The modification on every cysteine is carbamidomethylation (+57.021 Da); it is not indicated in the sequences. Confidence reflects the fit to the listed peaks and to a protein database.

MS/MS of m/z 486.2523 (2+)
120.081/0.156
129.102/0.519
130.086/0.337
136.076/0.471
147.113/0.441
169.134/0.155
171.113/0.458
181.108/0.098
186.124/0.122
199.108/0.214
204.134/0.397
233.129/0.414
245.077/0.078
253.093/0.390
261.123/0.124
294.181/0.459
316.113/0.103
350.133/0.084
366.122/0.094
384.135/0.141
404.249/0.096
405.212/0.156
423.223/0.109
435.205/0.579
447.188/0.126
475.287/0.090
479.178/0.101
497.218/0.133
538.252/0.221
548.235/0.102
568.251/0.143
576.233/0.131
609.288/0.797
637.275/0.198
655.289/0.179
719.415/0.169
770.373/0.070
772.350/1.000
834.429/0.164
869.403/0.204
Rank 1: HDMLASLGK (secure, 99%)
Calculated mass: 970.4906 Da | Matched intensity: 36% | Precursor neutral mass: 970.490 Da | Peptide ends: one end was not made by the enzyme | Order not fixed by the main ion series: none
Assigned peaks: 147.11 (y1), 204.13 (y2), 404.25 (y4), 475.29 (y5), 719.42 (y7), 834.43 (y8), 253.09 (b2), 384.14 (b3), 497.22 (b4), 568.25 (b5), 655.29 (b6), 129.10 (y1-18), 130.09 (y1-17), 186.12 (y2-18), 366.12 (b3-18), 637.28 (b6-18)

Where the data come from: Organism(s): Homo sapiens. Proteins were cut into peptides with trypsin. Instrument and fragmentation method: LTQ Orbitrap Elite, HCD.